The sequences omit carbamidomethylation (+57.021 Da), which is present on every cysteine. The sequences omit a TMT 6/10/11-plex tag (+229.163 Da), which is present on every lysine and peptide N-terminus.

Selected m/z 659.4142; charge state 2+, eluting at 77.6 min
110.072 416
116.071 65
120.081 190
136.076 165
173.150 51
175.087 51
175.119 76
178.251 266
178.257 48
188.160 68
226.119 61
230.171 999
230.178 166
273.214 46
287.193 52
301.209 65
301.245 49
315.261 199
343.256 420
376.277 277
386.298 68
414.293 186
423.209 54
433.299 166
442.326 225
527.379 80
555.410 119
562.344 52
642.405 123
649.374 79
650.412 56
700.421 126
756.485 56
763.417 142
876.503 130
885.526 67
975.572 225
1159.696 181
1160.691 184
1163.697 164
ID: IVLNSEGK
P(correct): 0.99
Mass error: +5.2 ppm | Matched intensity: 52% | Cleavages seen: 7 of 7 | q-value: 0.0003 | Protein's organism: Desulfitobacterium hafniense | Precursor neutral mass: 1316.814 Da
Assignments:
y1 +K	376.277
y2 +G	433.299
y3 +E	562.344
y4 +S	649.374
y5 +N	763.417
y6 +L	876.503
y7 +V	975.572
b1 +I	343.256
b2 +V	442.326
b3 +L	555.410
b5 +NS	756.485
b6 +E	885.526
a1	315.261
precursor-H2O++	650.412
whole tag	230.171

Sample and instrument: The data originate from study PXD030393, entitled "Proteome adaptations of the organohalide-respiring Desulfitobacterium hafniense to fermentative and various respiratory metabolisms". Sample: Desulfitobacterium hafniense DCB-2. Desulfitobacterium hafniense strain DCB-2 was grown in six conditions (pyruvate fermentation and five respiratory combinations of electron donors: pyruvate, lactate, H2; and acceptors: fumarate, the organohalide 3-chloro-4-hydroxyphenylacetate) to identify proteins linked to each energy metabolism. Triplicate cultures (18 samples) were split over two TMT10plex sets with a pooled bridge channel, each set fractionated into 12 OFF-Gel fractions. The sample: strain: DCB-2; material: cells; extract: OFF-Gel peptide fraction; fraction: 05. The sample was digested using trypsin. Acquired on Orbitrap Fusion Lumos with HCD.